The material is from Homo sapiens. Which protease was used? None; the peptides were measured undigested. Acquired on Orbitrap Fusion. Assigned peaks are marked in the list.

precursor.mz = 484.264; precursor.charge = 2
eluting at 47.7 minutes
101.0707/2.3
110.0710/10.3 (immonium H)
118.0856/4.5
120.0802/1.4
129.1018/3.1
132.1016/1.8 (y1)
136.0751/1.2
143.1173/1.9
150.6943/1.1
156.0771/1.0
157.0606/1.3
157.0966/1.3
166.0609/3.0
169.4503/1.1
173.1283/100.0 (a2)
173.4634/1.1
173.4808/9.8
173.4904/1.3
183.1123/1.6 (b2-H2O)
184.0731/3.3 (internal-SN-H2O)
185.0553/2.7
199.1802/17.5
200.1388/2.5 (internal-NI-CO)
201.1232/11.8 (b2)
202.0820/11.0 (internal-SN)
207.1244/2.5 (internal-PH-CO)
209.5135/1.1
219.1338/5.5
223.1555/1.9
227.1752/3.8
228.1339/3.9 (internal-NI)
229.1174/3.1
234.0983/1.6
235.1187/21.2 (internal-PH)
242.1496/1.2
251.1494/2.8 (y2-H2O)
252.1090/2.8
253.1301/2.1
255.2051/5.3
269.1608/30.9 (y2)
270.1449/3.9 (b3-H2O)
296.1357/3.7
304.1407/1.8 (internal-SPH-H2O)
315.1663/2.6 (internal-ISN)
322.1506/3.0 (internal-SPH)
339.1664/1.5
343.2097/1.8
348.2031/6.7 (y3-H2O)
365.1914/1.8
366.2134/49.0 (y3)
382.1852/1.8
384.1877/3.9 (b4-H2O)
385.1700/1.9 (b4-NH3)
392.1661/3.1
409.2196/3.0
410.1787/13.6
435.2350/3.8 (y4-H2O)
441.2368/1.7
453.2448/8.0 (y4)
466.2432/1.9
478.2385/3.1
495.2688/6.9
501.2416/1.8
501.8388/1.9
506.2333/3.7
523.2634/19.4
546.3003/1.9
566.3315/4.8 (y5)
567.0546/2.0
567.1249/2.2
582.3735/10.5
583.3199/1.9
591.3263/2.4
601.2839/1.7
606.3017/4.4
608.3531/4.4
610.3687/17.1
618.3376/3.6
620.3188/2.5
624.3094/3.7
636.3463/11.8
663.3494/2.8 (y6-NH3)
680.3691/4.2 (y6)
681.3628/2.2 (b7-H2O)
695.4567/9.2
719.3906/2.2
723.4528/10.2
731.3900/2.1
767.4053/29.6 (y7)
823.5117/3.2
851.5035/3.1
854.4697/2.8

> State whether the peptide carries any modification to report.
No, there is none to report.

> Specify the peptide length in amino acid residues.
It contains 9 residues.

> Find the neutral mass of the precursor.
Evaluating 2 × (m/z − 1.00728) gives 966.513 Da.

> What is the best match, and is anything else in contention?
SISNISPHL
Confidence: 99%

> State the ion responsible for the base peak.
The peak at m/z 173.1283 is assigned to a2, which represents the first 2 residues (SI), charge 1+, minus CO.

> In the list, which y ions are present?
y1, y2, y3, y4, y5, y6 and y7.